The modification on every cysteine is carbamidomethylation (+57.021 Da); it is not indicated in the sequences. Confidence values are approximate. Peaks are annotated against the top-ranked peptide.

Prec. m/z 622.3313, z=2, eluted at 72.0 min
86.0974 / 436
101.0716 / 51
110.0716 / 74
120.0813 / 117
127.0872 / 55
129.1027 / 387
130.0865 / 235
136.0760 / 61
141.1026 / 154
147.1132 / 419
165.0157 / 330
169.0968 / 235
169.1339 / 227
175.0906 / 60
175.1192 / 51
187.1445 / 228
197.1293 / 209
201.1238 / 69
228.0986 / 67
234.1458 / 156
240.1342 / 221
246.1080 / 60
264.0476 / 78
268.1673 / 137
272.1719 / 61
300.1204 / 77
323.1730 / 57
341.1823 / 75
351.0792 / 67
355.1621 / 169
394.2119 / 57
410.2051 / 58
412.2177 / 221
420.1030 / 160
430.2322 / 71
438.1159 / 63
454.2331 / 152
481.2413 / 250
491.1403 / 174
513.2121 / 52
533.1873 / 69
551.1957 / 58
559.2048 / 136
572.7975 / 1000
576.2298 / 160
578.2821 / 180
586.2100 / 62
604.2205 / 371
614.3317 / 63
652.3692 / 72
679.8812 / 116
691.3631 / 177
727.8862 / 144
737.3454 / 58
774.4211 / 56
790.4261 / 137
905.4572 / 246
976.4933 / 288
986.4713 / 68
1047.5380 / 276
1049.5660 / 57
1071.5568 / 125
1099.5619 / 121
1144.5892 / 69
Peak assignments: 572.80 [y11^2], 86.10 [immonium L/I], 147.11 [y1], 129.10 [y1-18], 976.49 [y9], 1047.54 [y10], 905.46 [y8], 169.10 [int. PA], 130.09 [y1-17], 169.13 [a2], 240.13 [int. PAA], 197.13 [b2], 578.28 [y5], 691.36 [y6], 355.16 [int. PAAN(deam)], 234.15 [y2], 141.10 [int. PA-28], 454.23 [b5], 790.43 [y7], 268.17 [b3], 201.12 [int. LS], 1144.59 [y11], 101.07 [immonium Q]
Peptide: VPAAN(deam)VLSQESK [99%]
Modifications: deamidation on N5 | Theoretical neutral mass: 1242.6456 Da | Share of listed intensity explained: 56% | Bond coverage: 9 of 11 | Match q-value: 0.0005 | Order taken from the database: S8-E10

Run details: Taxon: Mus musculus. Sample conditions: material: primary hepatocytes; genotype: liver-specific Cluh knockout. Proteolytic enzyme: trypsin. Precursors were fragmented using HCD; instrument: Q Exactive.